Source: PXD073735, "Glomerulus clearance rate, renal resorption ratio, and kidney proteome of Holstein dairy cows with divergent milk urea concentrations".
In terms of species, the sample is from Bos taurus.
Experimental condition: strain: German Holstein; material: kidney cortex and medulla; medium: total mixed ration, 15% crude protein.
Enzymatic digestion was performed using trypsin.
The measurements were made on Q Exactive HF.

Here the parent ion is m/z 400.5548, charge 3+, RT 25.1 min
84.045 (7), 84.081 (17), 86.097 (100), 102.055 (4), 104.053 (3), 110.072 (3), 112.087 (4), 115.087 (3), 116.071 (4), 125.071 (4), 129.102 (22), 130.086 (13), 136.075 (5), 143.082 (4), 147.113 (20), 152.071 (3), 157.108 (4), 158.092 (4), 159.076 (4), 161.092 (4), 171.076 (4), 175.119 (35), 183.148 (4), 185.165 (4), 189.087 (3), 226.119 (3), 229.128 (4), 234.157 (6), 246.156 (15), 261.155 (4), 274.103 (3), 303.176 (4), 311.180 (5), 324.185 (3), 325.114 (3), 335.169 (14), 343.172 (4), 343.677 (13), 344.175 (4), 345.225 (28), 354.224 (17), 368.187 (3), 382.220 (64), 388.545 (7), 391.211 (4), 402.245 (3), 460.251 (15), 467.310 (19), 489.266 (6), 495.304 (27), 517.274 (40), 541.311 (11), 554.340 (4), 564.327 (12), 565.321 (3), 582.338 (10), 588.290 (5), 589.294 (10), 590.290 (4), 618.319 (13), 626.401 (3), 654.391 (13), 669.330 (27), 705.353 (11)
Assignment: RPGAISTGDVAR
Match confidence: secure, 99%
Mods: none
Chemical formula: C49H86N18O17
Bond coverage: 9 of 11
Taxon: Bos taurus
Neutral mass: 1198.643 Da
Residues whose order the peaks leave open: R1-G3
Fragment matches: 86.10 immonium L/I, 112.09 immonium R-NH3, 157.11 y1-H2O, 158.09 y1-NH3, 159.08 TG internal, 161.09 ST-CO internal, 171.08 ST-H2O internal, 175.12 y1, 189.09 ST internal, 226.12 PGA internal, 229.13 y2-NH3, 246.16 y2, 274.10 TGD internal, 311.18 b3, 344.18 y7-H2O^2+, 345.23 y3, 354.22 a4, 382.22 b4, 460.25 y4, 467.31 a5, 495.30 b5, 517.27 y5, 554.34 a6, 564.33 b6-H2O, 582.34 b6, 618.32 y6, 705.35 y7